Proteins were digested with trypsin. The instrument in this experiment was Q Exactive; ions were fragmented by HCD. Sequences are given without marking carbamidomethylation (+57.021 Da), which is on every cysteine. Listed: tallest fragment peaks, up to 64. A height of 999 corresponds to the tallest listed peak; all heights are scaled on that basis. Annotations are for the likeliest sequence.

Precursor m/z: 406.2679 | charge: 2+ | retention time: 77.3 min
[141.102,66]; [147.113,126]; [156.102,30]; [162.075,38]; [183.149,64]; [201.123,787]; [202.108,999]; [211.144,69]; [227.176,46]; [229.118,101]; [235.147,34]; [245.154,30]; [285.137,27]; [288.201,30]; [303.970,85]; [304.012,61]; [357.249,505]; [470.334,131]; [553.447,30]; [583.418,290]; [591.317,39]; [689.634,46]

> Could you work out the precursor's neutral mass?
By the relation M = (m/z − 1.00728) × 2, M is 810.521 Da.

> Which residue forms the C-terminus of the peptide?
It is lysine (K).

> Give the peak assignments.
147.113: y1, 183.149: internal-LP-CO, 201.123: a2, 211.144: internal-LP, 227.176: internal-IL, 229.118: b2, 357.249: y3, 470.334: y4, 583.418: y5

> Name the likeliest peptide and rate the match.
DILLPLK
Probability: 0.95

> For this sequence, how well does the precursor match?
Theory gives m/z 406.2680; the error is then -0.3 ppm.